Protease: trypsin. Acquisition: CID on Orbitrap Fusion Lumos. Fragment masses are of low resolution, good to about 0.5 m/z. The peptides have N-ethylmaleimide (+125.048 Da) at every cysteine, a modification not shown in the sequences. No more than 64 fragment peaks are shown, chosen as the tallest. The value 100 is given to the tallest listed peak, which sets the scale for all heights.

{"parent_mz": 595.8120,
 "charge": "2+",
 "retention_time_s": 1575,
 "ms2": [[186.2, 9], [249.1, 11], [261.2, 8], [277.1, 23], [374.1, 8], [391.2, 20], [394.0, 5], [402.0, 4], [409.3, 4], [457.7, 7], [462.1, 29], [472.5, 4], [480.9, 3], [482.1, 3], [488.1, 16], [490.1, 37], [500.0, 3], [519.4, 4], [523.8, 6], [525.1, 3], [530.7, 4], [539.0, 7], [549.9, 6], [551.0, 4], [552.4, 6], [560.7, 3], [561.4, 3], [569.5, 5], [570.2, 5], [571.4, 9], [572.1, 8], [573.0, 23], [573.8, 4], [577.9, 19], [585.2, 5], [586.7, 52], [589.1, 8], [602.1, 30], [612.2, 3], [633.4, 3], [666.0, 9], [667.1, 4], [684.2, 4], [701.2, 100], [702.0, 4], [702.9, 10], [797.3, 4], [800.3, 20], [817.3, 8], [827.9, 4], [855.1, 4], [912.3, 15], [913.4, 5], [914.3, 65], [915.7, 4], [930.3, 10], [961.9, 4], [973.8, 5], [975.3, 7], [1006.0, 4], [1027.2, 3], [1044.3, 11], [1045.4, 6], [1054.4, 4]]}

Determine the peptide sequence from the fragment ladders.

For precursor m/z 595.8120 and charge 2+: neutral mass 1189.609 Da.

Start at 19.018 (water plus a proton) and follow the y series from the C-terminus:
y2 261.2: +242.2 = possibly E + L/I, or K/Q + N (order not shown)
y3 374.1: +112.9 = L/I
y4 488.1: +114.0 = N
y5 602.1: +114.0 = N
y6 701.2: +99.1 = V
y7 800.3: +99.1 = V
y8 914.3: +114.0 = N
From: last y ion; to: whole peptide (MH+); difference: 276.3 = possibly E + F, or E + M(+15.99), or L/I + Y (order not shown)

b series | from N-terminus | start H+ (1.007):
b2 277.1: +276.1 = possibly E + F, or E + M(+15.99), or L/I + Y (order not shown)
b3 391.2: +114.1 = N
b4 490.1: +98.9 = V
b5 589.1: +99.0 = V
b ion 817.3: +228.2 = a gap of unknown composition
b ion 930.3: +113.0 = L/I
b ion 1044.3: +114.0 = N
Interval from the last b ion to the full peptide (MH+ less H2O): 128.3 = K/Q

Combined: (276.1 Da)NVVNNLN(K/Q). These steps give only the mass of each gap. L is written for L/I.

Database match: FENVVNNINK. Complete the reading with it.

276.1 Da is FE, whose residues add up to 276.111.
Calculated mass 1189.609 Da; observed 1189.609 Da.

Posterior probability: 0.99
Ion assignments: y6 (701.2); y8 (914.3); parent-H2O^2+ (586.7); b4 (490.1); y5 (602.1); a4 (462.1); b2 (277.1); y7 (800.3); b3 (391.2); y4 (488.1); b8-H2O (912.3); b9 (1044.3); a2 (249.1); b8 (930.3); y2 (261.2); b7 (817.3); y3 (374.1); b5-NH3 (572.1); b5 (589.1); y8^2+ (457.7); b9 13C (1045.4); y5-NH3 (585.2); y6 13C (702.0); y6-NH3 (684.2)